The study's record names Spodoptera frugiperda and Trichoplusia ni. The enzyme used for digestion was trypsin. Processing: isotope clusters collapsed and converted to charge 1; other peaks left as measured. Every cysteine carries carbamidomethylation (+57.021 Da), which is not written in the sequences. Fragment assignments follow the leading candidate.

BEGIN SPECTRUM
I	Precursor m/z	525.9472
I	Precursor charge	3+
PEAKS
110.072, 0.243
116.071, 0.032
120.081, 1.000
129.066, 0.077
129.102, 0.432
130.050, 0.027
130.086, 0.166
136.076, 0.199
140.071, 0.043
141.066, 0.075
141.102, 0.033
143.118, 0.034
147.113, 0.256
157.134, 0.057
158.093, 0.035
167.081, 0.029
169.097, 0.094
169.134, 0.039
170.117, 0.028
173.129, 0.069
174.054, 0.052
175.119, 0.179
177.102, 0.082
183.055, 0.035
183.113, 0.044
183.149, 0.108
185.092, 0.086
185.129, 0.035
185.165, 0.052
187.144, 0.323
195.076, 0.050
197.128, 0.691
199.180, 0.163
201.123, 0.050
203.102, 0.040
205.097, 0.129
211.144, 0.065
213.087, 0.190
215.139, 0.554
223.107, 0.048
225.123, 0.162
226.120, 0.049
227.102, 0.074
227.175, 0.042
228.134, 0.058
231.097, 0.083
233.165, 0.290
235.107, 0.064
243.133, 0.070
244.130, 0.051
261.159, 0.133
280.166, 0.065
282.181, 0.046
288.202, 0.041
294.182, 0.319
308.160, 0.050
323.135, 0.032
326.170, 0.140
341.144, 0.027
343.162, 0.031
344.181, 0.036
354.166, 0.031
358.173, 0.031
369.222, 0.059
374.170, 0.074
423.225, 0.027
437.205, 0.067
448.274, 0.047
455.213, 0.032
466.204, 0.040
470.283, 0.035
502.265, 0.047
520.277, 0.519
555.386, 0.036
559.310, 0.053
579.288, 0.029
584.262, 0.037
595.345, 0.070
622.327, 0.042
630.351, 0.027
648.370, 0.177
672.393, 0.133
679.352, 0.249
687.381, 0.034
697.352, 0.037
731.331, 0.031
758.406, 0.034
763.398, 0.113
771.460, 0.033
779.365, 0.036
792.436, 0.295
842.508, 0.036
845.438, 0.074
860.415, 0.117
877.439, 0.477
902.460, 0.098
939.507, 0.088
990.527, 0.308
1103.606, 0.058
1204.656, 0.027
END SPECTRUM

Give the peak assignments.
120.081 (imm. F) | 129.102 (y1-H2O) | 130.086 (y1-NH3) | 147.113 (y1) | 215.139 (a2) | 225.123 (b2-H2O) | 243.133 (b2) | 294.182 (y2) | 343.162 (IND internal) | 344.181 (a3) | 354.166 (b3-H2O) | 358.173 (NDK internal) | 374.170 (PEF internal) | 423.225 (y3) | 455.213 (b4-H2O) | 502.265 (y4-H2O) | 520.277 (y4) | 648.370 (y5) | 763.398 (y6) | 860.415 (y7-NH3) | 877.439 (y7) | 990.527 (y8) | 1103.606 (y9) | 1204.656 (y10)

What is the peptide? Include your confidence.
ELETLINDKPEFK
Estimated probability: 99%
Also possible: none close

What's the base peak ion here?
m/z 120.081 corresponds to imm. F, i.e. the immonium ion of phenylalanine.

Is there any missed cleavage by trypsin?
None were missed.

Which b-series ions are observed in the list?
b2.